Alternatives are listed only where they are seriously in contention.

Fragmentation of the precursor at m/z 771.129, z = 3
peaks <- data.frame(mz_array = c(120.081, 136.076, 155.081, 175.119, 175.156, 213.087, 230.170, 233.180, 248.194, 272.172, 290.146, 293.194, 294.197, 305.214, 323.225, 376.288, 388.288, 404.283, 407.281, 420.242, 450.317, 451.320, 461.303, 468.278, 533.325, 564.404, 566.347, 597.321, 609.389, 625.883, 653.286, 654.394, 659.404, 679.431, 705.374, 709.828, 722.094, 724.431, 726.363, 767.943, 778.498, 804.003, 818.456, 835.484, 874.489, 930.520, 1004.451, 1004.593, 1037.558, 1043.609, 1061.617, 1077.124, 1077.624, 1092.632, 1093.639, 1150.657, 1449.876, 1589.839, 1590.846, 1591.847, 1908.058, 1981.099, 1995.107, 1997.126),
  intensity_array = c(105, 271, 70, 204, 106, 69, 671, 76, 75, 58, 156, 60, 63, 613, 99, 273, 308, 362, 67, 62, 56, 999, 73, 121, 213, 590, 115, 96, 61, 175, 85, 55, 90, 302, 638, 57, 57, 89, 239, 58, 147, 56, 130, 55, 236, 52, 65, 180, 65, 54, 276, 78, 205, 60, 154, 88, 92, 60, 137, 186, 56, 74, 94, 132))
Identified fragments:
155.08	internal-GP
305.21	cleaved tag
376.29	a1
404.28	b1
451.32	y1
533.33	b2
564.40	y2
625.88	b6++
654.39	b7++
679.43	y3
705.37	b4
778.50	y4
804.00	y9++
818.46	b5
874.49	b11++
1004.59	y6
1043.61	y7-H2O
1061.62	y7
Putative peptide: (+304.21)-VEGDLK(+304.21)GPEVDIK(+304.21)
ID confidence: very high, 99%
Molecular formula: C85[13C]21H178N18[15N]6O31; Calculated monoisotopic mass: 2310.3616 Da; Precursor neutral mass: 2310.365 Da; Order not fixed by the main ion series: G3-D4, P8-E9

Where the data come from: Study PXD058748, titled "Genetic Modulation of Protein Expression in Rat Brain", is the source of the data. Material from Rattus norvegicus was analysed. Recorded for this sample: material: whole brain. Peptides were produced with trypsin as the protease. Acquired on Orbitrap Fusion with HCD.